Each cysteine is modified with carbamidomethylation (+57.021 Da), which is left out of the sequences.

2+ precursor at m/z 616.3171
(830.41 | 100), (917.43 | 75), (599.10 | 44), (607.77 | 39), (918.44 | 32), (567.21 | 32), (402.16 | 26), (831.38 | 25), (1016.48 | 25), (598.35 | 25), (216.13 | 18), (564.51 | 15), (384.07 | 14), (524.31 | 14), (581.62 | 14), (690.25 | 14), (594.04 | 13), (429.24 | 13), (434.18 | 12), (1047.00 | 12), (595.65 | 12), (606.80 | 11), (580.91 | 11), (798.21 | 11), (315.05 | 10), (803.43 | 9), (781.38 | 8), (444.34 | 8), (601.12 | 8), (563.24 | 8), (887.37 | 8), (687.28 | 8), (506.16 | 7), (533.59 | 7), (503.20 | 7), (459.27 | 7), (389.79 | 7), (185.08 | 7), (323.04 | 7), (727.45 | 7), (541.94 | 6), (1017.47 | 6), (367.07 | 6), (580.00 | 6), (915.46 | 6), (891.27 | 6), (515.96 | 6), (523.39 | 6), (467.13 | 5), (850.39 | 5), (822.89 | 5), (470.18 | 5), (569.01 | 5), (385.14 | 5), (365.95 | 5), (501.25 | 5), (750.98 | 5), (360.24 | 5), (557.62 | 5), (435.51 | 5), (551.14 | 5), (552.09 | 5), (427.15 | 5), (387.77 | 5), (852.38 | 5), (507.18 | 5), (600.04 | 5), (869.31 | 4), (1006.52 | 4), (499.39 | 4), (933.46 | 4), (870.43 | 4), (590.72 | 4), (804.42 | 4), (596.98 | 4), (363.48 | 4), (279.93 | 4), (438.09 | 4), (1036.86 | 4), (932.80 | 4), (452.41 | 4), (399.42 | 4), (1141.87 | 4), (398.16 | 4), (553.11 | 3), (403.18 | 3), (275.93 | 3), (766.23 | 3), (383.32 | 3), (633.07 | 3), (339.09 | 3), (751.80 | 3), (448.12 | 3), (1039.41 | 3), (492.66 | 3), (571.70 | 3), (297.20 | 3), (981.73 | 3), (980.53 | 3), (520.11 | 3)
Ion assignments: 216.13 (b2), 297.20 (b3-18), 315.05 (b3), 384.07 (b4-18), 402.16 (b4), 403.18 (b4+i), 434.18 (y4), 727.45 (b7), 781.38 (b8-17), 830.41 (y8), 831.38 (y8+i), 852.38 (b9-17), 869.31 (b9), 917.43 (y9), 918.44 (y9+i), 1016.48 (y10), 1017.47 (y10+i), 1039.41 (b11-18)
ID: TNVSPEVAASTR, 99%
Modified residues: none; Elemental formula: C50H86N16O20; Bonds covered: 6 of 11; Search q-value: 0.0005; Precursor neutral mass: 1230.620 Da; Order not shown by the fragments: T1-N2, P5-V7, S10-R12

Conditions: Cleavage enzyme: trypsin. Fragmentation used: CID. The fragment scans are low resolution (about ±0.5 m/z).